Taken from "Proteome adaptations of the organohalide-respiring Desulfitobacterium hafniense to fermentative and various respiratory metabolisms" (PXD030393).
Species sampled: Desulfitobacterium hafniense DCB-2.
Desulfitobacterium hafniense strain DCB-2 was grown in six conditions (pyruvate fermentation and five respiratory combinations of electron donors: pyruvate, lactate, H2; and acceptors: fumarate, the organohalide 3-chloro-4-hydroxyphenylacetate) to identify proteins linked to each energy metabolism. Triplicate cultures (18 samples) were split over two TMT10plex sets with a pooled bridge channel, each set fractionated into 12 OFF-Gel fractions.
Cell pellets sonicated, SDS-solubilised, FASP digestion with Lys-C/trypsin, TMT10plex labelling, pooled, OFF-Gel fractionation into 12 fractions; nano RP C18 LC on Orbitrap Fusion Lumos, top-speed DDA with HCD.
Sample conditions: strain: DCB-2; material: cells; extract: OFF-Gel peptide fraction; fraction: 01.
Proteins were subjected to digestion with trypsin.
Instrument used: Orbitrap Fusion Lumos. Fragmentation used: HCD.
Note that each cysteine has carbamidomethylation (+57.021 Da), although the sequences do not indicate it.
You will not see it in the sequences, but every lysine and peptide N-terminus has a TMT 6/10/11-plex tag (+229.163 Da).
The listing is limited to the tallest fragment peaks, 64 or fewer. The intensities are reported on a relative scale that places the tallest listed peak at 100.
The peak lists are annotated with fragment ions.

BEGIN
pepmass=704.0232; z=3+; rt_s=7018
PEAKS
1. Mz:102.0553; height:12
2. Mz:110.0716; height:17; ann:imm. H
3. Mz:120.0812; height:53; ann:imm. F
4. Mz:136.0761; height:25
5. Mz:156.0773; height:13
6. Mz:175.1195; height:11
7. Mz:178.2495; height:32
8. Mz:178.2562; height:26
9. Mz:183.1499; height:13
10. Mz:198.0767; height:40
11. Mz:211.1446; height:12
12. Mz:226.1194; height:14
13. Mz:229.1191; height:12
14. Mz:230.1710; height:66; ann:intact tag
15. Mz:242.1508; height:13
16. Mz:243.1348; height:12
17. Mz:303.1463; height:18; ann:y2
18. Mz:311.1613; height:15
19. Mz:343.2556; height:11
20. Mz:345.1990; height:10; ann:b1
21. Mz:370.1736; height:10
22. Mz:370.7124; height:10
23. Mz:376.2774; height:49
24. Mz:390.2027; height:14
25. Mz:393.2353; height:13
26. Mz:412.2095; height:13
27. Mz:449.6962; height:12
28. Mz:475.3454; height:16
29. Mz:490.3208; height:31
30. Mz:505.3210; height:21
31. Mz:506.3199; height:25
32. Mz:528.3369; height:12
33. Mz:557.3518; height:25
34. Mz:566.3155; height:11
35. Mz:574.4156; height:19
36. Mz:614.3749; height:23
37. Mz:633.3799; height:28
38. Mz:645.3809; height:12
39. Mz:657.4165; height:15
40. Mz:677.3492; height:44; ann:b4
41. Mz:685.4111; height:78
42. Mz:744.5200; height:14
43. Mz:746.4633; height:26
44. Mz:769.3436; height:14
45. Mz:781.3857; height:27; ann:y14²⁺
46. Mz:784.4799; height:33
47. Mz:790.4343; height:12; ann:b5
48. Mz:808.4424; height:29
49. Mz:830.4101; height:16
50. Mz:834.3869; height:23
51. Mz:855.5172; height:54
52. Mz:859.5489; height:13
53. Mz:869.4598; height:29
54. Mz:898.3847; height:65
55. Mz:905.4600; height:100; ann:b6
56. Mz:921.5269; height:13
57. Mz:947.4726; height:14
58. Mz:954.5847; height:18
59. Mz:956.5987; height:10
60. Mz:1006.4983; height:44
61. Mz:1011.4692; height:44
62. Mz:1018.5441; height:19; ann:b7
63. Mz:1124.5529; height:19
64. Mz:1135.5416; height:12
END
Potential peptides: {"DFGQLDILVNSAGM(ox)THF": 0.65, "none of these": 0.35}
Precursor neutral mass: 2109.048 Da